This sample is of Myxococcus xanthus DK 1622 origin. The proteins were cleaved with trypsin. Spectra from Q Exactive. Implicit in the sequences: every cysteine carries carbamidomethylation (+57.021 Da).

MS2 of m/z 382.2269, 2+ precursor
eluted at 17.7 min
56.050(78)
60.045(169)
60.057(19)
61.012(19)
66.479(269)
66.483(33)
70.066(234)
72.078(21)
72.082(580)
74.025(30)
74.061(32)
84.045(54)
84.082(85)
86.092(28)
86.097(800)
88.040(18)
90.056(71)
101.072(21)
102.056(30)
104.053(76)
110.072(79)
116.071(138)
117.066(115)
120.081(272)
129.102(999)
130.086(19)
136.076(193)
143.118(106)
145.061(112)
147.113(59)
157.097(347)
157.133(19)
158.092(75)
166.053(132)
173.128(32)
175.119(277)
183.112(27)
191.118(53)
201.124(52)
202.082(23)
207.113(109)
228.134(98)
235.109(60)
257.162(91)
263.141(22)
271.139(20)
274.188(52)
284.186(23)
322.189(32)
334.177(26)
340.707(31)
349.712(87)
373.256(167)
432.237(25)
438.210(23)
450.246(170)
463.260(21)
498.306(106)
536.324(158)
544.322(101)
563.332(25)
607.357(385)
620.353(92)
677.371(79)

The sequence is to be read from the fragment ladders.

The neutral mass calculated from the precursor m/z 382.2269 and charge 2+ is 762.439 Da.

Start at 19.018 (water plus a proton) and follow the y series from the C-terminus:
y1 175.119: +156.101 = R
y2 274.188: +99.069 = V
y3 373.256: +99.068 = V
y4 536.324: +163.068 = Y
y5 607.357: +71.033 = A
How far from the last y ion to MH+? 156.09 = possibly R, or G + V (order not shown)

b series (read from the N-terminus; start 1.007, a proton):
b 157.097: +156.090 = possibly R, or G + V (order not shown)
b 228.134: +71.037 = A

Putting the steps together: (156.090 Da)AYVVR. This is not a full sequence.

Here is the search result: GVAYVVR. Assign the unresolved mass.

Gap 156.090 -> GV (156.090)
Calculated mass 762.439 Da; observed 762.439 Da.

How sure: 99%
Interpreted peaks:
- V immonium, 72.082
- a2, 129.102
- Y immonium, 136.076
- b2, 157.097
- y1-NH3, 158.092
- y1, 175.119
- int. AY-CO, 207.113
- b3, 228.134
- int. AY, 235.109
- y2-NH3, 257.162
- int. YV, 263.141
- y2, 274.188
- int. VAY, 334.177
- y3, 373.256
- y4, 536.324
- y5, 607.357
Looks chimeric with: SGGIQFR/2 at m/z 382.71, with b2 145.061, b3 202.082, y2 322.189, y3 450.246, y4 563.332, y5 620.353, y6 677.371